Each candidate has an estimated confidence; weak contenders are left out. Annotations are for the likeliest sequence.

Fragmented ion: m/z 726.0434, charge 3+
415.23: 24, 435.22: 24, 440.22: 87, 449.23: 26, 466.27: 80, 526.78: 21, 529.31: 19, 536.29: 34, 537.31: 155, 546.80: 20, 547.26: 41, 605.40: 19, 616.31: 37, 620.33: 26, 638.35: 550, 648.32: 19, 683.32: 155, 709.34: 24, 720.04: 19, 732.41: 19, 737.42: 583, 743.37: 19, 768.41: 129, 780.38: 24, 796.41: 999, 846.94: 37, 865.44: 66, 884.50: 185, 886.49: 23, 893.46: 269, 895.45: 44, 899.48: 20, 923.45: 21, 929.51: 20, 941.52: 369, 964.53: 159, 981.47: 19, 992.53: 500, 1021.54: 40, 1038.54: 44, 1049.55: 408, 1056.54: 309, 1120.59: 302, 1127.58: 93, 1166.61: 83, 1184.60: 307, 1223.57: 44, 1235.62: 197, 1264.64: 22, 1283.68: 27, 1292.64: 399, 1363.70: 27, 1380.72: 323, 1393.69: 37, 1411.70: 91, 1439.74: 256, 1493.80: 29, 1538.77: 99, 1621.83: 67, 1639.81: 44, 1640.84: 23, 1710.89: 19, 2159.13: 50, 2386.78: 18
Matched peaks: y4 466.27 | y5 +A 537.31 | y6 +T 638.35 | y7 +V 737.42 | y8 +F 884.50 | y9 +G 941.52 | y10 +D 1056.54 | y11 +A 1127.58 | y12 +G 1184.60 | y13 +V 1283.68 | y14 +P 1380.72 | y15 +L 1493.80 | y16 +M(+15.99) 1640.84 | b5 536.29 | b6 +M(+15.99) 683.32 | b7 +L 796.41 | b8 +P 893.46 | b9 +V 992.53 | b10 +G 1049.55 | b11 +A 1120.59 | b12 +D 1235.62 | b13 +G 1292.64 | b15 +FV 1538.77 | b16 +T 1639.81 | y10-H2O 1038.54 | y14-NH3 1363.70 | b7-CH4SO 732.41 | b17-H2O++ 846.94 | a7 768.41 | a9 964.53 | a13 1264.64 | parent-H2O+++ 720.04 | int(PVGAD) 440.22
Peptide call: AIVHDM(+15.99)LPVGADGFVTAYVGK - 99%
Chemical formula: C99H154N24O29S
Precursor error: +2.3 ppm
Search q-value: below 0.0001
Residues the ladder does not order: A1-D5, Y18-K21

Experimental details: The origin of the sample is Phytophthora nicotianae. Sample conditions: material: zoospore flagella membrane fraction; time: zoospore stage; medium: V8 liquid medium, then 2% water agar for 7 days, zoospores released in water; extract: membrane-enriched (Mem-PER), SDS-PAGE gel band in-gel tryptic digest. The protein sample was treated with trypsin for digestion. The mass spectrometer was timsTOF Pro.